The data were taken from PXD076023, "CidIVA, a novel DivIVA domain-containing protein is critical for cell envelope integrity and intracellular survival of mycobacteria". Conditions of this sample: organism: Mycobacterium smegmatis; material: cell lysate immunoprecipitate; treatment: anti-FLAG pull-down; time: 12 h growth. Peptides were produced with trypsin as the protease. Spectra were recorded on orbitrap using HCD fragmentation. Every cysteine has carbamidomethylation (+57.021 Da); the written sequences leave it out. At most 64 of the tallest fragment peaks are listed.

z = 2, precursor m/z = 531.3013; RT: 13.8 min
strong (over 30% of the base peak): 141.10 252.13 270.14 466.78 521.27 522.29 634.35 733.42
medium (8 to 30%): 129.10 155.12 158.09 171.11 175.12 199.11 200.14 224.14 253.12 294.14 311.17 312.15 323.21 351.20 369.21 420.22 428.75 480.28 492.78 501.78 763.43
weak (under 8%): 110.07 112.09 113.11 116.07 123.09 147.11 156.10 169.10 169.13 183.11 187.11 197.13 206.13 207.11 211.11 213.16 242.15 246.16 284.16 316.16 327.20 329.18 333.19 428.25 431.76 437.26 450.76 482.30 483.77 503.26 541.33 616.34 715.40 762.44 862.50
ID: KADILTASSR
Conf.: 95%
Molecular formula: C44H80N14O16 | Theoretical neutral mass: 1060.5877 Da | Mass error: +0.4 ppm | Bond coverage: 5 of 9 | Order not shown by the fragments: K1-A2, D3-I4, A7-S9
Fragment matches: 112.09 = Imm-R-NH3; 158.09 = y1-NH3+; 175.12 = y1+; 183.11 = b2-NH3+; 200.14 = b2+; 252.13 = y5-H2O++; 420.22 = y4+; 428.25 = b4+; 503.26 = y5-H2O+; 521.27 = y5+; 522.29 = precursor-H2O++; 541.33 = b5+; 616.34 = y6-H2O+; 634.35 = y6+